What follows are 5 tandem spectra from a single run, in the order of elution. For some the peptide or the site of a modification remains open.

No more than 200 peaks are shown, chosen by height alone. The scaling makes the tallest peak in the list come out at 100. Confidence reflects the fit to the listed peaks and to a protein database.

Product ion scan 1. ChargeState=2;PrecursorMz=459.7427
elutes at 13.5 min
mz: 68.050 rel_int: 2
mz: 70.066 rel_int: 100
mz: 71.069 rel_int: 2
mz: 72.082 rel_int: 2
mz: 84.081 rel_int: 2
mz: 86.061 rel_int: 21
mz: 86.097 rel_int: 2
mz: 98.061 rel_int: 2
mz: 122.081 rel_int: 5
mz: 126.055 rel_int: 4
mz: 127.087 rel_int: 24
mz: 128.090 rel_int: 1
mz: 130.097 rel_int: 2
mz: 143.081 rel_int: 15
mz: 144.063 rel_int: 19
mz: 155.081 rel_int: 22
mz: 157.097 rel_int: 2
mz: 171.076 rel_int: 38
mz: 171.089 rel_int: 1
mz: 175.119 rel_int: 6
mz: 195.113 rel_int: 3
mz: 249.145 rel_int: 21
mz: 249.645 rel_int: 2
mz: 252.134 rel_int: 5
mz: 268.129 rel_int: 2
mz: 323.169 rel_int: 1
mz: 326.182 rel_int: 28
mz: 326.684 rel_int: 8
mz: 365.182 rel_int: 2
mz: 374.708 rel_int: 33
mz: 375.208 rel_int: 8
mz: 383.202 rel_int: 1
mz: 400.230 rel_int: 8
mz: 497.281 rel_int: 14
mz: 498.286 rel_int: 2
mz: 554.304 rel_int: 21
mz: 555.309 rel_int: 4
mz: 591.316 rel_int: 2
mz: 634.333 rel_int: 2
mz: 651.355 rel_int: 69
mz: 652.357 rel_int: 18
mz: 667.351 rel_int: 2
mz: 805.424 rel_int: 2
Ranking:
- GP(ox)PPHELR - 50%
Peak labels: imm(P) at 70.066, imm(P)+i at 71.069, imm(L/I) at 86.097, a2 at 143.081, b2 at 171.076, y1 at 175.119, internal PP at 195.113, b3 at 268.129, y5^2 at 326.182, y5^2+i at 326.684, b4 at 365.182, y6^2 at 374.708, y6^2+i at 375.208, y4 at 554.304, y4+i at 555.309, y5-17 at 634.333, y5 at 651.355, y5+i at 652.357

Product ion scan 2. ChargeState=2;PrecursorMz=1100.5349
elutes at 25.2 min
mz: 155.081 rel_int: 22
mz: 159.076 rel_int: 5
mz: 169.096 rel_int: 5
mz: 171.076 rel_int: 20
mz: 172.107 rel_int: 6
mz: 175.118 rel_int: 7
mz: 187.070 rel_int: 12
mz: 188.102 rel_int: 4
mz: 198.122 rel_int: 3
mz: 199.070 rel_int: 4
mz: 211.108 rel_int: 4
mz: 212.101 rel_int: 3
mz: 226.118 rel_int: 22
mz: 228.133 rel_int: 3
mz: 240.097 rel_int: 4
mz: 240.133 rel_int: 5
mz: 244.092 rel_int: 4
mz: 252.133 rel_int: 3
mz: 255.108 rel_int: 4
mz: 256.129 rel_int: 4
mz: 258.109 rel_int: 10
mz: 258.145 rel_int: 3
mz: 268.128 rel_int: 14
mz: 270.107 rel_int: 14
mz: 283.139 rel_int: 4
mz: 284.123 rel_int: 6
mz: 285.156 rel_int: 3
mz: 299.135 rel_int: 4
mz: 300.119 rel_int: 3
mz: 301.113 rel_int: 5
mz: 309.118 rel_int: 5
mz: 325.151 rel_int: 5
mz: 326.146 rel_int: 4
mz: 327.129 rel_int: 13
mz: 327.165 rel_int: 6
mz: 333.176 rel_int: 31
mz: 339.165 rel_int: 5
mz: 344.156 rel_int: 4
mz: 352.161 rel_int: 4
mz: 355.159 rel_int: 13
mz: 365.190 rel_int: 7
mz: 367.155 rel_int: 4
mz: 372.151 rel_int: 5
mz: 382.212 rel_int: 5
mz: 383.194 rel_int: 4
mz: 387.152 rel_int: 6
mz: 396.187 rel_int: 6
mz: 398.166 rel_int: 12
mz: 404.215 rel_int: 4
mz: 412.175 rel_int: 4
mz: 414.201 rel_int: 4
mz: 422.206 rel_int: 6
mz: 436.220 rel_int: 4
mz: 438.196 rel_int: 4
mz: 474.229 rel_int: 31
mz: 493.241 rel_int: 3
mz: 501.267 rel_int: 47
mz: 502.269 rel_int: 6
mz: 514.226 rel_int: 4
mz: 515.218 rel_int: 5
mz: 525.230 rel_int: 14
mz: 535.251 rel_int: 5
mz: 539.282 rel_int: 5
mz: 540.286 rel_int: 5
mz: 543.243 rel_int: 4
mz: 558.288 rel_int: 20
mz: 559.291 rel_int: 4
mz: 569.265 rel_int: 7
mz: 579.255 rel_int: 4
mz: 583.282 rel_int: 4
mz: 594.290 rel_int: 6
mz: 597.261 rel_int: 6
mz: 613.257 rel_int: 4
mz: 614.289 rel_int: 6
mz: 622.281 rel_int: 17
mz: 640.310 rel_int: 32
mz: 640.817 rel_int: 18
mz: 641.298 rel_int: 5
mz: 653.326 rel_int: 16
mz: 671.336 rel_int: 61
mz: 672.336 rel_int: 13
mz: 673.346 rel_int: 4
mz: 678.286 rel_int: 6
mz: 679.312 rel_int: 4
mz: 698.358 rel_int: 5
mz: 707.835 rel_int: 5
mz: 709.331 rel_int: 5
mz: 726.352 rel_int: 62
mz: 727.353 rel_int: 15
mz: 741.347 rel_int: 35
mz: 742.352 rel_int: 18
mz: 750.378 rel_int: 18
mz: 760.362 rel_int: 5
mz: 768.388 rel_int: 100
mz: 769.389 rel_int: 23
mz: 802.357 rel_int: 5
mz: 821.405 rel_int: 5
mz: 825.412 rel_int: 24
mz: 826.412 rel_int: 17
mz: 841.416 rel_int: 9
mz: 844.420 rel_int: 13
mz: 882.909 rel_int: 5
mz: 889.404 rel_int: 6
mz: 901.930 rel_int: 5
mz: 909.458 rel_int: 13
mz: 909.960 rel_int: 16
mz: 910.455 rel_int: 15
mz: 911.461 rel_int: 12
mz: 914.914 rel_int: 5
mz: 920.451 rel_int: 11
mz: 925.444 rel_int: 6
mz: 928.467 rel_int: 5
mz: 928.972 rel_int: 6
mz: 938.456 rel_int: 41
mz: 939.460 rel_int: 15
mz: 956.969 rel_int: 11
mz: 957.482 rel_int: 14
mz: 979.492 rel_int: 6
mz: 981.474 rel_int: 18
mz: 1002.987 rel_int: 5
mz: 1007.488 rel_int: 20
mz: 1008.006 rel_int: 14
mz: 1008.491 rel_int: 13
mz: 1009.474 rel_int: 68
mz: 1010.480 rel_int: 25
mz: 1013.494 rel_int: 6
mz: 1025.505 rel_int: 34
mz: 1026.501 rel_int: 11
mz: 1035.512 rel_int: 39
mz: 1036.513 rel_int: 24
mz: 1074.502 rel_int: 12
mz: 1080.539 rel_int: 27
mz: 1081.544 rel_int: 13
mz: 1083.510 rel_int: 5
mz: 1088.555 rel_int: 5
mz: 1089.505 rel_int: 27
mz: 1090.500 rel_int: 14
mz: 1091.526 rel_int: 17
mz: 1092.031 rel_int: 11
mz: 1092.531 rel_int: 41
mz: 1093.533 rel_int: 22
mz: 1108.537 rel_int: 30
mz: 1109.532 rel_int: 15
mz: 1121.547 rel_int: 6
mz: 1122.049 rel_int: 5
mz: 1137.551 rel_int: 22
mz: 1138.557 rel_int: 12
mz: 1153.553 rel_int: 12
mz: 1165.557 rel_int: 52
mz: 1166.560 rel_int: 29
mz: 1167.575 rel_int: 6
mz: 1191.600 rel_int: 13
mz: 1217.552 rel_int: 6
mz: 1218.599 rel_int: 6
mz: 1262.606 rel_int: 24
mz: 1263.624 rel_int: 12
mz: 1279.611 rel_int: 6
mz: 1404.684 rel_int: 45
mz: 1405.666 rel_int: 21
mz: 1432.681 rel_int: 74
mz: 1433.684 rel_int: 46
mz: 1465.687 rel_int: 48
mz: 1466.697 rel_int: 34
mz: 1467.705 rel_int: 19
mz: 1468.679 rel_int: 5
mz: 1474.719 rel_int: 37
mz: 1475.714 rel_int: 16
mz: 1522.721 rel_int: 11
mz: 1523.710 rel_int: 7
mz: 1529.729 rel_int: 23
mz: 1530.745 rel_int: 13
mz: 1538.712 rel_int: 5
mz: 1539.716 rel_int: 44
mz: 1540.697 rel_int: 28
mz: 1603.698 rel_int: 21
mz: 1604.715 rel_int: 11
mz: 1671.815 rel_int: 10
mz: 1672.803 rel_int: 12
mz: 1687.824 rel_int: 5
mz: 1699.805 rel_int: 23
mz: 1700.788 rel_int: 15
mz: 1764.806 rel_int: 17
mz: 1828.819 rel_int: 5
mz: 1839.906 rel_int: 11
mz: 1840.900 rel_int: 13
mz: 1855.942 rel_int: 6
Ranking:
- GETGPAGRPGEVGPP(ox)GPP(ox)GPAGEK - 75%
Peak labels: internal GP at 155.081, a2 at 159.076, internal PA at 169.096, internal P(ox)G at 171.076, b2 at 187.070, internal PP(ox) at 211.108, internal GPA at 226.118, internal AGE-18 at 240.097, internal TGP at 256.129, internal AGE at 258.109, y2-18 at 258.145, internal GPP(ox) at 268.128, b3-18 at 270.107, internal GPAG at 283.139, internal PGE at 284.123, internal GPP(ox)G at 325.151, b4-18 at 327.129, internal TGPA at 327.165, y3 at 333.176, internal P(ox)GPA at 339.165, internal PAGE at 355.159, internal PGEV at 383.194, internal P(ox)GPAG at 396.187, y4 at 404.215, internal PP(ox)GPA at 436.220, internal P(ox)GPP(ox)G at 438.196, internal PP(ox)GPAG at 493.241, y5 at 501.267, y5+i at 502.269, internal P(ox)GPAGE at 525.230, internal PP(ox)GPP(ox)G at 535.251, y6 at 558.288, y6+i at 559.291, b13^2 at 583.282, y7-18 at 653.326, y7 at 671.336, y7+i at 672.336, a8 at 698.358, b16-18^2 at 707.835, b8-17 at 709.331, b8 at 726.352, b8+i at 727.353, y8-18 at 750.378, y8 at 768.388, y8+i at 769.389, y9 at 825.412, y9+i at 826.412, y18^2 at 844.420, y10-18 at 920.451, b21-18^2 at 925.444, y20^2 at 928.467, y20^2+i at 928.972, y10 at 938.456, y10+i at 939.460, y21^2 at 956.969, a11 at 981.474, b11 at 1009.474, b11+i at 1010.480, y11 at 1035.512, y11+i at 1036.513, a12 at 1080.539, a12+i at 1081.544, precursor-18^2 at 1091.526, precursor-18^2+i at 1092.031, y12 at 1092.531, y12+i at 1093.533, b12 at 1108.537, b12+i at 1109.532, b13 at 1165.557, b13+i at 1166.560, y13 at 1191.600, b14 at 1262.606, a16 at 1404.684, b16 at 1432.681, b16+i at 1433.684, y16 at 1474.719, y16+i at 1475.714, b17 at 1529.729, a19 at 1671.815, y18 at 1687.824, b19 at 1699.805, y20 at 1855.942

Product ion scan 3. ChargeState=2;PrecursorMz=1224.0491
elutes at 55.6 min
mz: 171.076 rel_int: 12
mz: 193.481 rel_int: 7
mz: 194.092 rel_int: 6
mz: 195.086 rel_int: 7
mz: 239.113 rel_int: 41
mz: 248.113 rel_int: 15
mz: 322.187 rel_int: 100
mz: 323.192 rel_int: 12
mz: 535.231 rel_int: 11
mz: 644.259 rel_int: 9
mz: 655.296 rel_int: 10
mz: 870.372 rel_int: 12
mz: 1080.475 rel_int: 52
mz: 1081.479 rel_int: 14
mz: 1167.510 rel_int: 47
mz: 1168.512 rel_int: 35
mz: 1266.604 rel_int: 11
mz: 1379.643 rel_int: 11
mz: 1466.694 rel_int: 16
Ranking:
- HTAAGDEGGGQSLVSPGSC(cam)LEDFR - 90%
Calculated mass: 2446.0819 Da | Precursor error: +0.7 ppm | Backbone bonds with an ion: 5 of 23
Peak labels: b2 at 239.113, y2 at 322.187, y2+i at 323.192, b6-18 at 535.231, y9 at 1080.475, y9+i at 1081.479, y10 at 1167.510, y10+i at 1168.512, y13 at 1466.694

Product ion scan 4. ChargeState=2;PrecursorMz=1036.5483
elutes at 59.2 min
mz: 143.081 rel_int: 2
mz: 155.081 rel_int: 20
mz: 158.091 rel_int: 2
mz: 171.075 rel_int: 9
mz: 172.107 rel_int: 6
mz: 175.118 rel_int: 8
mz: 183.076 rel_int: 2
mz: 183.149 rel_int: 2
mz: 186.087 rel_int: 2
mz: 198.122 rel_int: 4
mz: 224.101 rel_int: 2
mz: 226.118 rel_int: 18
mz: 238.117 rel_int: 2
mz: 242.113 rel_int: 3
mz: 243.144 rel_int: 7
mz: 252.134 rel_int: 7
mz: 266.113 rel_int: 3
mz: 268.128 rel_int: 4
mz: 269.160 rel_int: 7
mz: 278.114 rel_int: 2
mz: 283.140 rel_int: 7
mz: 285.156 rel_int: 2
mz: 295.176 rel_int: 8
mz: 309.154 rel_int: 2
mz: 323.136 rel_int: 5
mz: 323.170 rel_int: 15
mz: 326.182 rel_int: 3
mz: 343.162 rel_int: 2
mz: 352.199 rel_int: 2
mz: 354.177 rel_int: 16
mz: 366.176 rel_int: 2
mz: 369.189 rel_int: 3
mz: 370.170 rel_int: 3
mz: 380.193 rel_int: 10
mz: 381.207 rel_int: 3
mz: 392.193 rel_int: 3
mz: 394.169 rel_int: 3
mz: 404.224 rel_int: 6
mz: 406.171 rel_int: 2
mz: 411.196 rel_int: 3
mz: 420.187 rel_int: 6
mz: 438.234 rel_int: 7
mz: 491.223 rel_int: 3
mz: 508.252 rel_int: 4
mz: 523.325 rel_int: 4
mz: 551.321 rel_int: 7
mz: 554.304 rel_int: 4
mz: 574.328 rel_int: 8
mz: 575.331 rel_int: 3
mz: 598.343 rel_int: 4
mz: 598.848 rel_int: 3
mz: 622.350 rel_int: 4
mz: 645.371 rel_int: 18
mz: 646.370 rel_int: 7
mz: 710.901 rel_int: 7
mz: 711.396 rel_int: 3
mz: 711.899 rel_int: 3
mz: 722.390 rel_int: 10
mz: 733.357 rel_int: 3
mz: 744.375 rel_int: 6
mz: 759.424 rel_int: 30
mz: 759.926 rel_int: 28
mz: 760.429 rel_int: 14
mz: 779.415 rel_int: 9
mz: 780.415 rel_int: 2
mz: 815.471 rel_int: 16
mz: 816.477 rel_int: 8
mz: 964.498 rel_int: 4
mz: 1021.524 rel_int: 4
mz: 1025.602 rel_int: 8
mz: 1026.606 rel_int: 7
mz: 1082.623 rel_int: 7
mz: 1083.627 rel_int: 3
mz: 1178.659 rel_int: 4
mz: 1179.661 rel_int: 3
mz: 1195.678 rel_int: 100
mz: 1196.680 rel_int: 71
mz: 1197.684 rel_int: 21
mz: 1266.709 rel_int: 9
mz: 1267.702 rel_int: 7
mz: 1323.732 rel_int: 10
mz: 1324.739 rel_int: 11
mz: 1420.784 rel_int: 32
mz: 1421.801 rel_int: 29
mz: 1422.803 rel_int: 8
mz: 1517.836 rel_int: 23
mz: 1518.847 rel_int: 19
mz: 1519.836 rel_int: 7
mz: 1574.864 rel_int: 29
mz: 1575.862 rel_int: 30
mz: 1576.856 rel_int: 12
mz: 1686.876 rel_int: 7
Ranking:
- GSPGAQGPPGAP(ox)GPLGIAGITGAR - 90%
Calculated mass: 2071.0811 Da | Precursor error: +0.5 ppm | Backbone bonds with an ion: 15 of 23
Peak labels: internal P(ox)G-28 at 143.081, internal PG at 155.081, y1-17 at 158.091, internal P(ox)G at 171.075, y1 at 175.118, internal QG at 186.087, b3-18 at 224.101, internal PGA at 226.118, b3 at 242.113, internal GPP at 252.134, internal P(ox)GP at 268.128, internal QGP at 283.140, internal GPPG at 309.154, internal PPGA at 323.170, internal PGAQ at 354.177, b5 at 370.170, internal QGPP at 380.193, y4 at 404.224, internal PGAQG at 411.196, internal P(ox)GPLG at 438.234, internal PGAQGP at 508.252, y6 at 574.328, y6+i at 575.331, y13^2 at 598.343, y13^2+i at 598.848, y7 at 645.371, y7+i at 646.370, y16^2 at 710.901, y16^2+i at 711.396, y16^2+2i at 711.899, y17^2 at 759.424, y17^2+i at 759.926, y17^2+2i at 760.429, y18-17^2 at 779.415, y9 at 815.471, y9+i at 816.477, y11 at 1025.602, y11+i at 1026.606, y12 at 1082.623, y12+i at 1083.627, y13-17 at 1178.659, y13-17+i at 1179.661, y13 at 1195.678, y13+i at 1196.680, y13+2i at 1197.684, y14 at 1266.709, y14+i at 1267.702, y15 at 1323.732, y15+i at 1324.739, y16 at 1420.784, y17 at 1517.836, y17+i at 1518.847, y18 at 1574.864, y18+i at 1575.862, y18+2i at 1576.856

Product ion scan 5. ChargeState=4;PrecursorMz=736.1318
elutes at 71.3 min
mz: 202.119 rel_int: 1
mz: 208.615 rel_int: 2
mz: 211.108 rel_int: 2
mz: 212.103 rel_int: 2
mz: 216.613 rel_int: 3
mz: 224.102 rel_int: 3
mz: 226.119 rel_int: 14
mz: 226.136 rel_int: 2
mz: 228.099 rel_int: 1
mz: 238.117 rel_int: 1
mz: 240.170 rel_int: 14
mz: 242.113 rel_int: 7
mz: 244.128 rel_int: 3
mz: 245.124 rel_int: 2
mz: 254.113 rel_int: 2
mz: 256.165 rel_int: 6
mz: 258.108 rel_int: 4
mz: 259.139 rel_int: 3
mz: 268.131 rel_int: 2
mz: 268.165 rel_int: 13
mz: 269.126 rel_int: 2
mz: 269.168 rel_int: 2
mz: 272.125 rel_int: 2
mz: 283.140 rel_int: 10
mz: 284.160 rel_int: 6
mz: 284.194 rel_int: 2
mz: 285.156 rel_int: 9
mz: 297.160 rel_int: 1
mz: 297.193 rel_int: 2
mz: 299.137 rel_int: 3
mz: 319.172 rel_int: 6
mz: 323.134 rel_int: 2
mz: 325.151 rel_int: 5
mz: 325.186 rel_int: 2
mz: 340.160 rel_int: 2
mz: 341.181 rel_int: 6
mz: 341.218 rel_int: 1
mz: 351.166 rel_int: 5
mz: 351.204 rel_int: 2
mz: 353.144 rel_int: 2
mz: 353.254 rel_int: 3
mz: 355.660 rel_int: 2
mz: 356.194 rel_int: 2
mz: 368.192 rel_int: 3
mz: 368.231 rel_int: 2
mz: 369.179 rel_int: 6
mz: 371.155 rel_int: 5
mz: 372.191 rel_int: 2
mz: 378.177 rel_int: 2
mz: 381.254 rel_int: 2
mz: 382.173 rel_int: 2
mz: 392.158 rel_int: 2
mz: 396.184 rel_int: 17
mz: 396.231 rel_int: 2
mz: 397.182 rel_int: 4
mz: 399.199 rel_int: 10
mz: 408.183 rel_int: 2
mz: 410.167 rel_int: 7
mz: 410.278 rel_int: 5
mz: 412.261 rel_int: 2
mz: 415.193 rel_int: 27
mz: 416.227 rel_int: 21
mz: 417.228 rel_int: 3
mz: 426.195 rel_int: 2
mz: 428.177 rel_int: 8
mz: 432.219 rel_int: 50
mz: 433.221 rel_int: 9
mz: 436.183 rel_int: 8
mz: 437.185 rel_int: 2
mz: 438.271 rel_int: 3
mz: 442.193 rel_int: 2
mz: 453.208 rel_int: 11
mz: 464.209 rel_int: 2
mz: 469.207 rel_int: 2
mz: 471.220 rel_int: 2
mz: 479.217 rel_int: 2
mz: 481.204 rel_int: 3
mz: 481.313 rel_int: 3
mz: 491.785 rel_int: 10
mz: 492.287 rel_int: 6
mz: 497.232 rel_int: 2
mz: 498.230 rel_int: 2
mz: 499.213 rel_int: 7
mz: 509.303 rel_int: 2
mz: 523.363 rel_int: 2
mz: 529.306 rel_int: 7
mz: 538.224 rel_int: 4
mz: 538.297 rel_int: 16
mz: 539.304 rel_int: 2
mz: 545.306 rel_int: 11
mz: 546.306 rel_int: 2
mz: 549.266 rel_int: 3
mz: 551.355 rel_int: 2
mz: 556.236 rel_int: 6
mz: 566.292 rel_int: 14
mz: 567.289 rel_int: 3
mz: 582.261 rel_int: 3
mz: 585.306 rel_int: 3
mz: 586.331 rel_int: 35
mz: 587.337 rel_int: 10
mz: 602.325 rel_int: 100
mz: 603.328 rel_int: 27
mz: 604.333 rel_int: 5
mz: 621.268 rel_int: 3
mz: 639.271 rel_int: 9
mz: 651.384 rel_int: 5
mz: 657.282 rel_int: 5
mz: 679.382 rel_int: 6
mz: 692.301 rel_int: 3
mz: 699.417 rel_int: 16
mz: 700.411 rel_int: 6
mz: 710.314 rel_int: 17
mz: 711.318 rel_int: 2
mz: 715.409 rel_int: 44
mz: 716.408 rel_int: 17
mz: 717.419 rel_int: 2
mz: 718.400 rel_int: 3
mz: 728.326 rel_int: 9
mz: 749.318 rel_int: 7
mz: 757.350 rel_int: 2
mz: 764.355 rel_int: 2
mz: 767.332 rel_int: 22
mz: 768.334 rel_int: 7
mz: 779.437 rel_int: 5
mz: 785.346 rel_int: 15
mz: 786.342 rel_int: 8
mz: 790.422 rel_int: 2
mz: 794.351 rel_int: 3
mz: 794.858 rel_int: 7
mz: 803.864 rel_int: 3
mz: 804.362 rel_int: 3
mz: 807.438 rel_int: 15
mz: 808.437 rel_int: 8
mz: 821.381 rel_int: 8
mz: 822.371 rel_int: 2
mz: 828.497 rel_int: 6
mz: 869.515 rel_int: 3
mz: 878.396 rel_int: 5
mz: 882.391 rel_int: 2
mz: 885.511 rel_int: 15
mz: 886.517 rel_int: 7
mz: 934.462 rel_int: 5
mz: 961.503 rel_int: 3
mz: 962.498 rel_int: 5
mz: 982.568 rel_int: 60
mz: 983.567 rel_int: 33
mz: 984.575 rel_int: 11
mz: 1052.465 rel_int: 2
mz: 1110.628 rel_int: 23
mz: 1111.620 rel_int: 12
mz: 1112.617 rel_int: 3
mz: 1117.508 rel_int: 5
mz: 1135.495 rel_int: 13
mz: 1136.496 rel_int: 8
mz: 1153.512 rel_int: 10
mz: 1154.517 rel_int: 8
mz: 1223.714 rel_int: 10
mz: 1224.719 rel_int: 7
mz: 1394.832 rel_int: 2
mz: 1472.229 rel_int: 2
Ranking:
- GPSGEAGTAGPP(ox)GTP(ox)GPQGLLGAPGILGLP(ox)GSR - 65%
Peak labels: internal PP(ox) at 211.108, y4^2 at 216.613, b3-18 at 224.102, internal PQ at 226.119, b3 at 242.113, y2-17 at 245.124, internal P(ox)GT-18 at 254.113, internal GEA at 258.108, internal GPP(ox) at 268.131, internal PGI at 268.165, internal PGI+i at 269.168, internal P(ox)GT at 272.125, internal GPQ at 283.140, internal GLP(ox) at 284.160, internal GLL at 284.194, b4 at 299.137, y3 at 319.172, internal GPP(ox)G at 325.151, internal GPQG at 340.160, internal GLP(ox)G at 341.181, internal GLLG at 341.218, internal PP(ox)GT at 369.179, internal PSGE at 371.155, b5-18 at 410.167, y4-17 at 415.193, b5 at 428.177, y4 at 432.219, y4+i at 433.221, internal PGILG at 438.271, internal PSGEA at 442.193, internal P(ox)GPQG at 453.208, a6 at 471.220, b6-18 at 481.204, y10^2 at 491.785, y10^2+i at 492.287, b6 at 499.213, b7-18 at 538.224, y5 at 545.306, y5+i at 546.306, internal PGILGL at 551.355, b7 at 556.236, internal P(ox)GPQGL at 566.292, y6-17 at 585.306, y6 at 602.325, y6+i at 603.328, y6+2i at 604.333, b8-18 at 639.271, b8 at 657.282, b9-18 at 710.314, b9-18+i at 711.318, y7 at 715.409, y7+i at 716.408, b9 at 728.326, a10 at 757.350, b10-18 at 767.332, b10-18+i at 768.334, b10 at 785.346, b10+i at 786.342, y8 at 828.497, b11 at 882.391, y9 at 885.511, y9+i at 886.517, y10 at 982.568, y10+i at 983.567, y10+2i at 984.575, b13 at 1052.465, y12 at 1110.628, b14-18 at 1135.495, b14-18+i at 1136.496, b14 at 1153.512, b14+i at 1154.517, y13 at 1223.714, y13+i at 1224.719

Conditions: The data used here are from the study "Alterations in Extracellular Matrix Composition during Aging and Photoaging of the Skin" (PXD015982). The biological source of the sample is Homo sapiens. Cryo-milled skin was extracted step-wise into a cellular fraction (NaCl/CHAPS), a soluble ECM fraction (chaotrope) and an insoluble ECM fraction (CNBr digest). Each fraction was digested by FASP with trypsin and analysed by nanoLC C18 120-min gradient on an LTQ Orbitrap Velos with top-20 CID. Sample conditions: material: skin, forearm (sun-exposed); extract: insoluble ECM fraction (CNBr digest). Proteins were digested with trypsin. The spectra were recorded on LTQ Orbitrap Velos.